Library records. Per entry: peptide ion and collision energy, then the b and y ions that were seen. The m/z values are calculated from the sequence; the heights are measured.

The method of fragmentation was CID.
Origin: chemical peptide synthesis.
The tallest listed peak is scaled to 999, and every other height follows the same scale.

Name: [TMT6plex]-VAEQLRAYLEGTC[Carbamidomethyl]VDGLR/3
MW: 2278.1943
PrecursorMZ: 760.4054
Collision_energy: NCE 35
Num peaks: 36
230.629 30 y4++
329.239 40 b1
345.224 270 y3
400.276 30 b2
460.251 10 y4
463.785 50 b6++
499.303 10 b7++
529.318 60 b3
559.320 10 y5
560.277 10 y10++
580.835 20 b8++
637.377 60 b9++
657.377 60 b4
701.898 220 b10++
719.350 30 y6
730.409 90 b11++
770.461 20 b5
780.933 20 b12++
820.398 20 y7
860.948 100 b13++
875.949 90 y15++
877.420 140 y8
910.482 60 b14++
926.562 10 b6
940.470 20 y16++
967.996 999 b15++
975.989 120 y17++
996.507 120 b16++
997.599 50 b7
1006.462 50 y9
1053.049 60 b17++
1119.546 30 y10
1160.662 10 b8
1273.747 10 b9
1282.610 20 y11
1353.647 20 y12

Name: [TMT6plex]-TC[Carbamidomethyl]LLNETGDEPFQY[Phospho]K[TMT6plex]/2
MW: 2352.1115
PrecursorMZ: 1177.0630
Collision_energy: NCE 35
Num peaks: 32
331.218 10 b1
376.276 110 y1
491.249 90 b2
604.333 120 b3
619.305 100 y2
646.792 30 y8++
697.316 30 y9++
717.417 180 b4
747.364 30 y3
761.837 30 y10++
831.460 110 b5
875.400 20 y12++
894.432 150 y4
960.502 310 b6
991.485 649 y5
1011.958 50 y14++
1061.550 250 b7
1118.571 250 b8
1120.528 250 y6
1233.598 999 b9
1235.555 330 y7
1292.576 160 y8
1362.641 360 b10
1393.624 230 y9
1459.694 30 b11
1522.666 30 y10
1606.762 50 b12
1636.709 100 y11
1734.821 30 b13
1749.793 30 y12
1862.877 20 y13
1977.850 30 b14

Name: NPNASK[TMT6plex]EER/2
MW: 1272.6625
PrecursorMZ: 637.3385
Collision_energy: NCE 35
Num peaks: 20
212.103 50 b2
304.162 390 y2
326.146 20 b3
395.735 20 y4++
397.183 40 b4
433.204 40 y3
439.251 80 y5++
474.769 220 y6++
484.215 20 b5
485.761 40 b7++
531.791 999 y7++
550.283 130 b8++
580.317 759 y8++
790.462 30 y4
841.473 50 b6
877.494 140 y5
948.531 140 y6
970.516 420 b7
1062.574 40 y7
1099.558 270 b8

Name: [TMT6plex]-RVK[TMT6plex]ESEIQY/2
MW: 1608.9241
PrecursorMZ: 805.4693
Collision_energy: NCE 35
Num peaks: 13
310.140 10 y2
386.271 30 b1
485.340 10 b2
486.324 110 b4++
529.840 50 b5++
594.361 470 b6++
650.903 240 b7++
714.932 999 b8++
971.640 30 b4
1125.599 20 y7
1187.715 60 b6
1224.667 30 y8
1300.799 70 b7

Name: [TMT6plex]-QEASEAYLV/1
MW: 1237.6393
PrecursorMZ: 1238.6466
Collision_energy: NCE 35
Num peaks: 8
358.229 20 b1
487.271 90 b2
558.308 90 b3
645.341 80 b4
774.383 360 b5
845.420 579 b6
1008.484 999 b7
1121.568 939 b8

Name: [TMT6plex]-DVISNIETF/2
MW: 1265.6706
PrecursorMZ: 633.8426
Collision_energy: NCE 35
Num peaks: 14
267.134 391 y2
345.197 87 b1
396.177 304 y3
444.266 174 b2
509.261 521 y4
557.350 348 b3
623.304 43 y5
644.382 87 b4
710.336 174 y6
758.425 130 b5
823.420 43 y7
871.509 739 b6
1000.551 999 b7
1101.599 87 b8

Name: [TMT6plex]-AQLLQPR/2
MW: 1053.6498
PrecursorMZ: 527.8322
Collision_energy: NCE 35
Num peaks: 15
175.119 140 y1
257.161 10 y4++
272.172 200 y2
301.207 170 b1
313.703 10 y5++
377.732 50 y6++
400.230 80 y3
429.266 300 b2
513.314 270 y4
542.350 440 b3
626.398 200 y5
655.434 460 b4
754.457 270 y6
783.493 999 b5
880.545 100 b6

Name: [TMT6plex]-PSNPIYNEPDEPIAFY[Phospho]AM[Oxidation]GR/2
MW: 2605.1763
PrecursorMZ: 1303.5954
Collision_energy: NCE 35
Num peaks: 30
414.255 40 b2
450.213 20 y4
528.298 250 b3
625.351 50 b4
693.243 60 y5
738.435 290 b5
840.311 80 y6
853.350 10 y14++
901.498 230 b6
911.348 200 y7
1015.541 280 b7
1024.432 80 y8
1039.950 40 y17++
1096.972 20 y18++
1121.485 420 y9
1140.488 40 y19++
1144.584 999 b8
1241.636 130 b9
1250.528 559 y10
1356.663 929 b10
1365.554 80 y11
1462.607 430 y12
1485.706 400 b11
1591.650 20 y13
1695.843 180 b13
1705.693 80 y14
1766.880 50 b14
1868.756 70 y15
1913.948 30 b15
1981.840 40 y16

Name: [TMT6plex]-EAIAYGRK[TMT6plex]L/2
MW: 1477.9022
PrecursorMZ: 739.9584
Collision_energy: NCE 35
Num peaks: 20
359.213 280 b1
430.250 370 b2
433.276 20 y5++
468.795 40 y6++
489.360 170 y2
495.782 50 b7++
525.337 40 y7++
543.334 370 b3
560.856 999 y8++
614.371 260 b4
645.461 60 y3
674.411 679 b8++
702.482 170 y4
777.434 120 b5
834.456 50 b6
865.546 220 y5
936.583 420 y6
990.557 140 b7
1049.667 190 y7
1120.704 310 y8

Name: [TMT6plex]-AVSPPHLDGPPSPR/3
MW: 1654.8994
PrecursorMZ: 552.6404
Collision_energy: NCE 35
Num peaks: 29
175.119 30 y1
272.172 30 y2
277.158 30 y5++
301.207 30 b1
359.204 20 y3
400.276 80 b2
409.740 999 b6++
419.725 10 y8++
456.257 60 y4
466.282 280 b7++
487.308 410 b3
488.254 120 y9++
523.795 609 b8++
536.780 210 y10++
584.361 40 b4
585.307 190 y11++
600.832 40 b10++
610.331 639 y6
628.823 60 y12++
649.359 10 b11++
678.357 70 y13++
681.413 30 b5
692.875 70 b12++
725.358 559 y7
741.401 50 b13++
818.472 40 b6
838.442 380 y8
975.501 60 y9
1072.553 20 y10

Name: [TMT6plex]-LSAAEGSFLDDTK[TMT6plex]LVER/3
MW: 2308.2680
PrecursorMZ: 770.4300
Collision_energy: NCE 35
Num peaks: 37
304.162 20 y2
343.254 110 b1
403.230 30 y3
430.286 70 b2
437.290 10 y5++
487.813 999 y6++
501.323 60 b3
516.314 40 y4
545.327 849 y7++
572.361 130 b4
602.840 60 y8++
659.382 60 y9++
701.403 200 b5
732.917 40 y10++
758.425 100 b6
776.433 20 y11++
804.943 310 y12++
845.457 100 b7
869.465 90 y13++
873.572 20 y5
897.488 120 b13++
904.983 70 y14++
940.502 80 y15++
954.030 140 b14++
974.620 120 y6
984.018 460 y16++
992.525 90 b8
1003.564 70 b15++
1068.085 330 b16++
1089.646 40 y7
1105.609 40 b9
1204.673 50 y8
1220.636 250 b10
1317.758 40 y9
1335.663 220 b11
1436.711 10 b12
1608.879 10 y12

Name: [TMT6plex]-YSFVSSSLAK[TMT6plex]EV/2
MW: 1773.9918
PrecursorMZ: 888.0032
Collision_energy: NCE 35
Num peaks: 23
393.234 170 b1
480.266 190 b2
525.306 10 y8++
574.840 20 y9++
604.387 200 y3
627.334 380 b3
648.374 10 y10++
675.424 250 y4
726.402 420 b4
764.942 819 b10++
788.508 280 y5
813.434 280 b5
829.464 999 b11++
875.540 130 y6
900.466 70 b6
962.572 230 y7
987.498 110 b7
1049.604 629 y8
1100.583 100 b8
1148.672 280 y9
1171.620 170 b9
1295.741 160 y10
1382.773 330 y11